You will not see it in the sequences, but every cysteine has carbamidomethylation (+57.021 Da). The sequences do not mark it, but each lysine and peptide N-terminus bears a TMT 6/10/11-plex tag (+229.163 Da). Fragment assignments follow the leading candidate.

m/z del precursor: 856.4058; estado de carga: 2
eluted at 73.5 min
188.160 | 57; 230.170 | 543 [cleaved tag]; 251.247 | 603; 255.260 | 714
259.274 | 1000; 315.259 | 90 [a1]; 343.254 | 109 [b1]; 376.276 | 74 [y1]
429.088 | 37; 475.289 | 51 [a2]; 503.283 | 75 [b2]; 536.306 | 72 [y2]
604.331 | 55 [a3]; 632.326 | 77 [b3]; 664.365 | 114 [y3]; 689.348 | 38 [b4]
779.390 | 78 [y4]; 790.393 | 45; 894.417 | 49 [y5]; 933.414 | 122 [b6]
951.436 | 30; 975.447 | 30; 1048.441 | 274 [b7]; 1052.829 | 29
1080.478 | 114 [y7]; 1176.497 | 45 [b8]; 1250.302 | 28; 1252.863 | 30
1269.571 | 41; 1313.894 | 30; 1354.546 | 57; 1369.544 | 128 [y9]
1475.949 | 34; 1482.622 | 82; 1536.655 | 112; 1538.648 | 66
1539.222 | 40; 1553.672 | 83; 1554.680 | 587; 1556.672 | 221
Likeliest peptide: LCEGEDDQCK (confident)
Modifications: only the fixed ones
Molecular formula: C63[13C]8H116N16[15N]2O26S2
Bond coverage: 9 of 9
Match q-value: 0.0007
Protein: Uncharacterized protein (MGAL_10B083169, A0A8B6CU91)
Neutral mass: 1710.797 Da

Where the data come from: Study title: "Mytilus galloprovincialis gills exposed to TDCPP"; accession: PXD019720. Source species: Mytilus galloprovincialis. Conditions of this sample: run type: fraction series; material: gills; mixed conditions: control, solvent control (acetone) and TDCPP 10 µg/L at 7 and 28 days; extract: high pH reversed-phase peptide fraction; fraction: fraction 1. Cleavage enzyme: trypsin. The mass spectrometer was LTQ Orbitrap Elite.